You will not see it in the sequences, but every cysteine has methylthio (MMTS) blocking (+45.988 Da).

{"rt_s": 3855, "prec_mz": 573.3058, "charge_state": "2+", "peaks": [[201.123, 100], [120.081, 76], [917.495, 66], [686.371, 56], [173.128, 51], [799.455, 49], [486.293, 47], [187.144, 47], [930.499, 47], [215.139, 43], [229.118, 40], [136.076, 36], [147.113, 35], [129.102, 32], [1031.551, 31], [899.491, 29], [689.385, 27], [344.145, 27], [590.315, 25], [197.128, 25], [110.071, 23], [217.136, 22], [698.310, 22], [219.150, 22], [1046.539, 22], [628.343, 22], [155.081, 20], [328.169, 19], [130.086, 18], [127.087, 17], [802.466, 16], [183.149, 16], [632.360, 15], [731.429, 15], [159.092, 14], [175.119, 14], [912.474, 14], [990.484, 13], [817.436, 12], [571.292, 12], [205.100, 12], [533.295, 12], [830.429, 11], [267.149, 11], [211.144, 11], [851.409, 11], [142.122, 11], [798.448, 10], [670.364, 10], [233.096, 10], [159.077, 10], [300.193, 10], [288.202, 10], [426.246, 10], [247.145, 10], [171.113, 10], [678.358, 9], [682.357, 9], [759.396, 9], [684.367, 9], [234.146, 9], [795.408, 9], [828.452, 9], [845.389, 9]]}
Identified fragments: 147.11 = y1 | 234.15 = y2 | 590.32 = y5 | 689.39 = y6 | 802.47 = y7 | 917.50 = y8 | 1046.54 = y9 | 229.12 = b2 | 344.15 = b3 | 912.47 = b8 | 129.10 = y1-H2O | 130.09 = y1-NH3 | 899.49 = y8-H2O | 201.12 = a2
Plausible peptides:
1) VEDLVDQLSK, 99%
Modified residues: none
Share of listed intensity explained: 31%
Bond coverage: 7 of 9
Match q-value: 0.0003
Residues whose order the peaks leave open: D6-L8

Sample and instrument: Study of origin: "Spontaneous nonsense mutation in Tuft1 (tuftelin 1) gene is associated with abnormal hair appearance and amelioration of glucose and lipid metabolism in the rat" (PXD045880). The sample derives from Rattus norvegicus. For digestion, trypsin was used. Setup: Orbitrap Exploris 480, HCD.